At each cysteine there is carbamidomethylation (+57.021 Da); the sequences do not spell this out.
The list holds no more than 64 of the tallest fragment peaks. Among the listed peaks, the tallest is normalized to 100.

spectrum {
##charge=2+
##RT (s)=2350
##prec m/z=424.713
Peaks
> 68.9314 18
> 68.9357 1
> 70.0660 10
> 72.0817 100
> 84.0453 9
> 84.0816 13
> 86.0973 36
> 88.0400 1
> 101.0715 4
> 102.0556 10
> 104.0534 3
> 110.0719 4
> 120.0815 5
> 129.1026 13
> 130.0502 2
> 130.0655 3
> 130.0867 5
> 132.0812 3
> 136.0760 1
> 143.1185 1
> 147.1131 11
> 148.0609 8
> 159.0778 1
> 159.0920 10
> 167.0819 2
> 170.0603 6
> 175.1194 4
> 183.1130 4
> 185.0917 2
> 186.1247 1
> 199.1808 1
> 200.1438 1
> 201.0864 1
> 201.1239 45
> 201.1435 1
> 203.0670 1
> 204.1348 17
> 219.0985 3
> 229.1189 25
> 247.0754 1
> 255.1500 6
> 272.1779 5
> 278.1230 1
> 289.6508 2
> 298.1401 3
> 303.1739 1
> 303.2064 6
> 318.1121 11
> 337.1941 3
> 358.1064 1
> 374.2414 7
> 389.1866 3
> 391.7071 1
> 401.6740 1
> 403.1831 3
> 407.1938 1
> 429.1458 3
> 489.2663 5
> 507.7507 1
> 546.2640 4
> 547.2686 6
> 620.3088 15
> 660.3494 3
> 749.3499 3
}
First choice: VEMDAVGK (high, 99%)
Mods: none; Calculated mass: 847.4110 Da; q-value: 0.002; From protein: Carbamoyl-phosphate synthase [ammonia], mitochondrial (Cps1, Q8C196); Protein's organism: Mus musculus; Stretches of unproven order: none
Peak annotations: y1 at 147.1131, y2 at 204.1348, y3 at 303.2064, y4 at 374.2414, y5 at 489.2663, y6 at 620.3088, y7 at 749.3499, b2 at 229.1189, y1-H2O at 129.1026, y1-NH3 at 130.0867, y2-H2O at 186.1247, a2 at 201.1239, int. MD at 247.0754, int. MDA at 318.1121, imm(V) at 72.0817, imm(E-H2O) at 84.0453, imm(K-NH3) at 84.0816, imm(D) at 88.0400, imm(E) at 102.0556, imm(M) at 104.0534

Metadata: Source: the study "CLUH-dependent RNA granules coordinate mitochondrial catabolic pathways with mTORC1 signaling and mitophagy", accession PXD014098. The biological material was derived from Mus musculus. Recorded for this sample: material: primary hepatocytes; genotype: liver-specific Cluh knockout. Digestion was done with trypsin. The mass spectrometer used was Q Exactive, with HCD as the fragmentation method.